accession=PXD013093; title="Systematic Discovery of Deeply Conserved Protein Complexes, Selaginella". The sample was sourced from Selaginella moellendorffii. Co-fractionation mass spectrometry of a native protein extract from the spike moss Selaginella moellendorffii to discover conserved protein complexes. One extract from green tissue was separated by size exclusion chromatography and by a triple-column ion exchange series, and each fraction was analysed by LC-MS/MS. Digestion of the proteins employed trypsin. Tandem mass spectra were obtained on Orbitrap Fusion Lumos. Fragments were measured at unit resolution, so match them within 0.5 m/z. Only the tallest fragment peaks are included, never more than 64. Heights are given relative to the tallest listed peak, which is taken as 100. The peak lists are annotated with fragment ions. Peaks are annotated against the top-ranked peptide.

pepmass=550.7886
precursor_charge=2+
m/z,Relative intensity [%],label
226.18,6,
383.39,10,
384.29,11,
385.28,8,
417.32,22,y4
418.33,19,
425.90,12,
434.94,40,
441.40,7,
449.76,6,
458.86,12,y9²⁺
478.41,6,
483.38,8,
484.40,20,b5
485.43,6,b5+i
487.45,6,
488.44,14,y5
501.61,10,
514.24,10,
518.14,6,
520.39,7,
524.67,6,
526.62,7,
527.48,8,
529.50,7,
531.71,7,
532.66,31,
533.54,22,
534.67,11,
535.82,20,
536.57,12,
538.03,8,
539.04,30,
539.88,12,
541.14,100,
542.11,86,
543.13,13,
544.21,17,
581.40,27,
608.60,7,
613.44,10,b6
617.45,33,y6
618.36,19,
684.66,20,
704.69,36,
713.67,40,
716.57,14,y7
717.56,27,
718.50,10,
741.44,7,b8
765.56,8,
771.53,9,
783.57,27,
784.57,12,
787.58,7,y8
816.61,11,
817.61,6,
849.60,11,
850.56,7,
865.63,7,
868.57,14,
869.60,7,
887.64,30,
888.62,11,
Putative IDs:
1. ALEAVEAGNAR: confident, 99%
Molecular formula: C45H77N15O17
Calculated monoisotopic mass: 1099.5622 Da
Cleavages seen: 7 of 10
Observed mass: 1099.563 Da
Order not shown by the fragments: A1-L2, N9-R11